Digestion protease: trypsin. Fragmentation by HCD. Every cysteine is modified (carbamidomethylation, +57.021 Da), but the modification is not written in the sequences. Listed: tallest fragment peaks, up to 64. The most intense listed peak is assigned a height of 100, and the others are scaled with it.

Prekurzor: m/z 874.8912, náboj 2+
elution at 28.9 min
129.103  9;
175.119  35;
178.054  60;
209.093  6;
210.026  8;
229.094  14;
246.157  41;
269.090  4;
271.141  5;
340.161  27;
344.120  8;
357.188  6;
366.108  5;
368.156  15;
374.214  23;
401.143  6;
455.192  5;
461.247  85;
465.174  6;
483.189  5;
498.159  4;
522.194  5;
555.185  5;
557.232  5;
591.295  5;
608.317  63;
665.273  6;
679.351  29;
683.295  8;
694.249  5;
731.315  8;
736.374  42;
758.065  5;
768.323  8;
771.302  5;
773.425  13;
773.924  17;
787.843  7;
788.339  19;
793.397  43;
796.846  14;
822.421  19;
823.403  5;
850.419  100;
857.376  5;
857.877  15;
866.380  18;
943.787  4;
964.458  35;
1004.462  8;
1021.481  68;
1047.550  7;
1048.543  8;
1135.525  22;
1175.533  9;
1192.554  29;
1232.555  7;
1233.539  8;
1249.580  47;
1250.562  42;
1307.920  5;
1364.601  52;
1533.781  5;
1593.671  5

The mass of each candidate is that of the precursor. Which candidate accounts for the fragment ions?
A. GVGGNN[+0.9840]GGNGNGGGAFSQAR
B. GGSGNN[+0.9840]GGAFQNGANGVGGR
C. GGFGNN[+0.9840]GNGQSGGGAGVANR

A = GVGGNN[+0.9840]GGNGNGGGAFSQAR. Tally of matched b and y ions: 18 for A, 1 for B and 1 for C.

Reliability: 0.98
Peak labels:
175.119,y1 +R
246.157,y2 +A
374.214,y3 +Q
461.247,y4 +S
608.317,y5 +F
679.351,y6 +A
736.374,y7 +G
793.397,y8 +G
850.419,y9 +G
964.458,y10 +N
1021.481,y11 +G
1135.525,y12 +N
1192.554,y13 +G
1249.580,y14 +G
1364.601,y15 +N[+0.9840]
796.846,y18^2 +GGN
271.141,b4
557.232,b7 +NN[+0.9840]G
357.188,y3-17
591.295,y5-17
1004.462,y11-17
731.315,y16-17^2
787.843,y18-18^2
788.339,y18-17^2
368.156,b5-17
483.189,b6-17
129.103,a2
866.380,prec-17^2
229.094,int. GGN
344.120,int. GGNN[+0.9840]